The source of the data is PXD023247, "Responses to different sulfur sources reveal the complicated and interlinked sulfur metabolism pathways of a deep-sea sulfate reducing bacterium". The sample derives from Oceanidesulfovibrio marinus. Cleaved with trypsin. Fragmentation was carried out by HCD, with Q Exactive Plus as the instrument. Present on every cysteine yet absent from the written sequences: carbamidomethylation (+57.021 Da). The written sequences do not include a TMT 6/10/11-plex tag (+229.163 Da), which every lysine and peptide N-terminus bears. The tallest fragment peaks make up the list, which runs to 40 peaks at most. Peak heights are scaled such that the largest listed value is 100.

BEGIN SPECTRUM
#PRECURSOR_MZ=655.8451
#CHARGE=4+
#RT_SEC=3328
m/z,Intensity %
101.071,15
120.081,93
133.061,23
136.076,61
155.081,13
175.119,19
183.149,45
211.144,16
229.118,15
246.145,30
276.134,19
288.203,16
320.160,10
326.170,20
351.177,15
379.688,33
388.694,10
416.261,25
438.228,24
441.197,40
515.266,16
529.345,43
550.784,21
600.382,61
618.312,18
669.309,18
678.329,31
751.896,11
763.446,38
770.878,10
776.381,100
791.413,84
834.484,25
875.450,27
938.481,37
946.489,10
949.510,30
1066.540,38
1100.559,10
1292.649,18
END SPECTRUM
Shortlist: {"AAMDTGVATAPIDDLDAYALQLR": "almost certain, 99%"}
Molecular formula: C111[13C]4H187N28[15N]O38S | Calculated monoisotopic mass: 2619.3417 Da | Mass error: +3.7 ppm | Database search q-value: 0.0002 | Organism: Oceanidesulfovibrio marinus | Observed mass: 2619.351 Da | Order not shown by the fragments: A1-D4, T5-G6, T9-A10, P11-I12, D13-L15
Fragment matches: 101.071 immonium Q; 136.076 immonium Y; 175.119 y1+; 183.149 int(PI-CO); 211.144 int(PI); 229.118 int(ID); 288.203 y2+; 326.170 int(PID); 416.261 y3+; 441.197 int(PIDD); 529.345 y4+; 600.382 y5+; 618.312 b4+; 669.309 int(PIDDLD); 751.896 y13++; 763.446 y6+; 776.381 b6+; 834.484 y7+; 875.450 b7+; 946.489 b8+; 949.510 y8+; 1100.559 b10-H2O+; 1292.649 y11+